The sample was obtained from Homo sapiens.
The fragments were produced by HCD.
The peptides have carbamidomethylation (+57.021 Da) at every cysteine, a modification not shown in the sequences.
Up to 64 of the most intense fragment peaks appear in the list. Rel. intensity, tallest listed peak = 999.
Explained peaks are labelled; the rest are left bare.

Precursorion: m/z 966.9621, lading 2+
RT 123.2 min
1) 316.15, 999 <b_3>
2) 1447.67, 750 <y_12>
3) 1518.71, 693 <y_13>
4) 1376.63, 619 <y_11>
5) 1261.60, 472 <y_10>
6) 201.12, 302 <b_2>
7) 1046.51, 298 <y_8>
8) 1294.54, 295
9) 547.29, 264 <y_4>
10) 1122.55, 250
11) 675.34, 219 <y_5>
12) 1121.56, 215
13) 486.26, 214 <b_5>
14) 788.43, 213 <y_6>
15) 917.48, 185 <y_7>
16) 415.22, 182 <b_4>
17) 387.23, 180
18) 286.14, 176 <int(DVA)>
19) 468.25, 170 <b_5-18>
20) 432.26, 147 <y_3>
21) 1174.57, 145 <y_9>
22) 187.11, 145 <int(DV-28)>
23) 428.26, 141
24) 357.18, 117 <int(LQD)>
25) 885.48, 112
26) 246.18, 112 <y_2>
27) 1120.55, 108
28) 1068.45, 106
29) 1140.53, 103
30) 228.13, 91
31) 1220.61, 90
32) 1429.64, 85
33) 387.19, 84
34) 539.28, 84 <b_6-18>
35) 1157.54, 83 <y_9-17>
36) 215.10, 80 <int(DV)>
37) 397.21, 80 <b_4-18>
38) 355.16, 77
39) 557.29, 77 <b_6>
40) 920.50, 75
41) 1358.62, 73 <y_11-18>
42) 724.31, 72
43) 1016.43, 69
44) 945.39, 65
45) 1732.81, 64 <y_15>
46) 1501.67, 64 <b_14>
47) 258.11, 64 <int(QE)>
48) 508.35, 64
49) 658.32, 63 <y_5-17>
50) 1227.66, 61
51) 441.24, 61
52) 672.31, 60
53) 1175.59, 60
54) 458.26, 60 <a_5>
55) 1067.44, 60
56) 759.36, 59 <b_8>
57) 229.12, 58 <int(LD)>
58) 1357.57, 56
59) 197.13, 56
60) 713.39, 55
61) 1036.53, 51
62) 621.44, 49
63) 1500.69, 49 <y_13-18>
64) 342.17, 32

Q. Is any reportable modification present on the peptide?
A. None.

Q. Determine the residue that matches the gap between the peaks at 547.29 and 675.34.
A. Difference 128.05, in line with glutamine (Q) (residue mass 128.06).

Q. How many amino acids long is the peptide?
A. 17 amino acid residues.

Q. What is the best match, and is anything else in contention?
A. SLDVAADSQEELQDWVK [0.99]

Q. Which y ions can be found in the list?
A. y2, y3, y4, y5, y6, y7, y8, y9, y10, y11, y12, y13 and y15.